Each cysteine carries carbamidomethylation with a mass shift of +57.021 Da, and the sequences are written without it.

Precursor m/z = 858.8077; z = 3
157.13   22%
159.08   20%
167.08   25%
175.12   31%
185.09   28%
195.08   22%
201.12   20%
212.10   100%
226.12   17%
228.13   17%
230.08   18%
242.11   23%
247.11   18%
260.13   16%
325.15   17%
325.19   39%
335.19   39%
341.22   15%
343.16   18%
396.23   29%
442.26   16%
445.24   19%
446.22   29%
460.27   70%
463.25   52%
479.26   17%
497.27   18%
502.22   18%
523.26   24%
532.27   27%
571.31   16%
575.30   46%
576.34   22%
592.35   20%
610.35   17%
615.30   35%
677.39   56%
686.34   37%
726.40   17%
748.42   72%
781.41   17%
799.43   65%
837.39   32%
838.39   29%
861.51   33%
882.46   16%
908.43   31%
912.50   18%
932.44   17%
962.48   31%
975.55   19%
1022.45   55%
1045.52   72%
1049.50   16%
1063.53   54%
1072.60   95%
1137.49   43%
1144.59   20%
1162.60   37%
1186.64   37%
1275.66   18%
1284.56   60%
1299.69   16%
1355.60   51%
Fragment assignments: a2 157.13, int. TV 201.12, int. NP 212.10, int. IN 228.13, int. INP 325.19, y3 335.19, int. LIN 341.22, int. PNIA 396.23, b4 442.26, y4-H2O 445.24, y4-NH3 446.22, y4 463.25, int. KEED 502.22, b9-H2O²⁺ 523.26, b9²⁺ 532.27, b5 571.31, y5 576.34, int. PNIATI 610.35, y6 677.39, b6 686.34, y7 748.42, b7-H2O 781.41, b7 799.43, y8 861.51, b8 962.48, y9 975.55, b9-H2O 1045.52, b9 1063.53, y10 1072.60, b10-H2O 1144.59, b10 1162.60, y11 1186.64
Leading candidate: ALKEEDIYTVLINPNIATIQTSK [99%]
Molecular formula: C115H192N28O38
Theoretical neutral mass: 2573.3952 Da
Precursor mass error: +2.3 ppm
Intensity explained: 57%
Bond coverage: 16 of 22
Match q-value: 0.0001
Measured neutral mass: 2573.401 Da

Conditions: The material is from Madurella mycetomatis. Protein cleavage by trypsin. MS2 spectra: HCD, acquired on Q Exactive.